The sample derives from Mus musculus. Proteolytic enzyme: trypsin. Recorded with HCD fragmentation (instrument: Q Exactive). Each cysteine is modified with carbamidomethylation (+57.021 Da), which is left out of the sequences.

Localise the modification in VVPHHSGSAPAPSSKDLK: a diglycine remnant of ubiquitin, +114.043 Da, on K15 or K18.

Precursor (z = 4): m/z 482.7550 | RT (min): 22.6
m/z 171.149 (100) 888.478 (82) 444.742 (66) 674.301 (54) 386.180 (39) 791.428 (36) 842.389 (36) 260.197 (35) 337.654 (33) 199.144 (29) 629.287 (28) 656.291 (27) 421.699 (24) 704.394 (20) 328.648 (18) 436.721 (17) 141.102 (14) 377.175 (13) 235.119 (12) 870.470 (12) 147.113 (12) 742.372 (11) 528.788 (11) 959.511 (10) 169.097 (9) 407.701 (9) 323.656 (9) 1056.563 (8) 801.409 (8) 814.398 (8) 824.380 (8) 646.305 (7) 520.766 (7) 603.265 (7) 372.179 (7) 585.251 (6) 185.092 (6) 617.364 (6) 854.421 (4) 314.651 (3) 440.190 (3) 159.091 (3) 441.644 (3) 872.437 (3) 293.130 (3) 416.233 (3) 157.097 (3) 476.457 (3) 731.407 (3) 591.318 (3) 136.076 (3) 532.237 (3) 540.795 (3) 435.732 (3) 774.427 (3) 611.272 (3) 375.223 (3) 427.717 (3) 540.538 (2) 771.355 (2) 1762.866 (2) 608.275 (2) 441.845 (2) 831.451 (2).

It is K15, and not K18, that fits y1 at 147.113, y2 at 260.197 and y3 at 375.223. Modification site K15, peptide VVPHHSGSAPAPSSK[GG]DLK.

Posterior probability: 0.99
Annotation: 147.113: y1; 260.197: y2; 375.223: y3; 617.364: y4; 704.394: y5; 791.428: y6; 888.478: y7; 444.742: y7(2+); 959.511: y8; 1056.563: y9; 528.788: y9(2+); 199.144: b2; 872.437: b9; 436.721: b9(2+); 520.766: b11(2+); 870.470: y7-H2O; 435.732: y7-H2O(2+); 854.421: b9-H2O; 427.717: b9-H2O(2+); 171.149: a2; 141.102: internal AP-CO; 157.097: internal PS-CO; 169.097: internal AP; 185.092: internal PS; 235.119: internal PH; 372.179: internal PHH; 532.237: internal SSK[GG]D; 603.265: internal PHHSGS; 629.287: internal PSSK[GG]D; 742.372: internal PSSK[GG]DL